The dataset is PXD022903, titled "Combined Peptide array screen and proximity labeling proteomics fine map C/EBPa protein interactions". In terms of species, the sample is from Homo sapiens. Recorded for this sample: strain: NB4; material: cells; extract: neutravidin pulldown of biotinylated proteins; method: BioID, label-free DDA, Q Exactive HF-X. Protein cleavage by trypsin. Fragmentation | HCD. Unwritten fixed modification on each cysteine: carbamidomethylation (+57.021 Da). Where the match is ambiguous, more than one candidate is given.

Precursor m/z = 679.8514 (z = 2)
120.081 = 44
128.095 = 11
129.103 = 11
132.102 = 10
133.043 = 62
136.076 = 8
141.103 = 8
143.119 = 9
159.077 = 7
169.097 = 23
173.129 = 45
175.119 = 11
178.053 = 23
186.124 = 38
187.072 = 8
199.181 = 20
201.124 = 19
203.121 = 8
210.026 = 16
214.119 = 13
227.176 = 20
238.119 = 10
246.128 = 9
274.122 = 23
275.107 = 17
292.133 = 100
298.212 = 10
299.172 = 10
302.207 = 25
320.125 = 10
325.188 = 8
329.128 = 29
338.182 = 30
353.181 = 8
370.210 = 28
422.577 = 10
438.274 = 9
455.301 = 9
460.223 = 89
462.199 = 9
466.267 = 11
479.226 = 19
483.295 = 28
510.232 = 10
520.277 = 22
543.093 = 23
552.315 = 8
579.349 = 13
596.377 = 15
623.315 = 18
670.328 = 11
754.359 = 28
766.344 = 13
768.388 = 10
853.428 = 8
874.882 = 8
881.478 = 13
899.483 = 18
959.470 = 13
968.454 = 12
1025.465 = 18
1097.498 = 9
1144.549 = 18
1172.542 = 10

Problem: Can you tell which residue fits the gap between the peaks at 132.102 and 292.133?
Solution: Observed difference: 160.031. Matching residue: cysteine (C) with carbamidomethylation. Residue mass: 160.031.

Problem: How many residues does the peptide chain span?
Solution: It contains 13 residues.

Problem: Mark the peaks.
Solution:
mz,ion
132.102,y1
133.043,imm. C(cam)
199.181,a2
227.176,b2
274.122,y2-H2O
292.133,y2
298.212,b3
299.172,int(IAN)
329.128,int(PAC)
370.210,int(IANA)
455.301,a5
460.223,y4
466.267,b5-NH3
483.295,b5
579.349,b6-NH3
596.377,b6
881.478,b9-H2O
899.483,b9

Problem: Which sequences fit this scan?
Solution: IIANALSSEPACL (0.99)

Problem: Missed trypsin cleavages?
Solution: The peptide contains none.